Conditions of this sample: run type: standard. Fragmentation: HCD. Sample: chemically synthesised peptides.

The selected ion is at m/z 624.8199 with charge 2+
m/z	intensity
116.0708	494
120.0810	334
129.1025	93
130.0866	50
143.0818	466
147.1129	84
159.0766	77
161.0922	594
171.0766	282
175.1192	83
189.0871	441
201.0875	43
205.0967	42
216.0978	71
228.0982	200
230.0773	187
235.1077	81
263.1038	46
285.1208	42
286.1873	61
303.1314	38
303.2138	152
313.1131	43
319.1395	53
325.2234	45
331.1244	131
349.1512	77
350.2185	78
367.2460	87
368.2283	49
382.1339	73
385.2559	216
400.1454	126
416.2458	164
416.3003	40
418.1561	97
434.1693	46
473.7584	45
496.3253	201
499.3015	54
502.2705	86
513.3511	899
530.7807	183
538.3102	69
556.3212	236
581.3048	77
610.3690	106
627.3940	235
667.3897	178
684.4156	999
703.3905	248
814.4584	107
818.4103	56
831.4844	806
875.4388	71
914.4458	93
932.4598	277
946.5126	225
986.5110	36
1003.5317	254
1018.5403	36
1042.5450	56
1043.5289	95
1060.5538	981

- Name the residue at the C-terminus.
  Lysine (K)

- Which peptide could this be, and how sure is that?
  STGGDFGNPLRK
Confidence: 99%

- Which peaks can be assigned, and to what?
  147.1129 is y1; 303.2138 is y2; 416.3003 is y3; 513.3511 is y4; 627.3940 is y5; 684.4156 is y6; 831.4844 is y7; 416.2458 is y7 2+; 946.5126 is y8; 473.7584 is y8 2+; 1003.5317 is y9; 502.2705 is y9 2+; 1060.5538 is y10; 530.7807 is y10 2+; 581.3048 is y11 2+; 189.0871 is b2; 303.1314 is b4; 418.1561 is b5; 129.1025 is y1-H2O; 130.0866 is y1-NH3; 286.1873 is y2-NH3; 496.3253 is y4-NH3; 610.3690 is y5-NH3; 667.3897 is y6-NH3; 814.4584 is y7-NH3; 986.5110 is y9-NH3; 1042.5450 is y10-H2O; 1043.5289 is y10-NH3; 171.0766 is b2-H2O; 228.0982 is b3-H2O; 285.1208 is b4-H2O; 400.1454 is b5-H2O; 161.0922 is a2; 159.0766 is int TG; 205.0967 is int FG; 216.0978 is int TGG; 230.0773 is int GGD; 235.1077 is int DF-CO; 263.1038 is int DF; 319.1395 is int FGN; 331.1244 is int TGGD; 367.2460 is int PLR; 434.1693 is int DFGN; 120.0810 is immonium F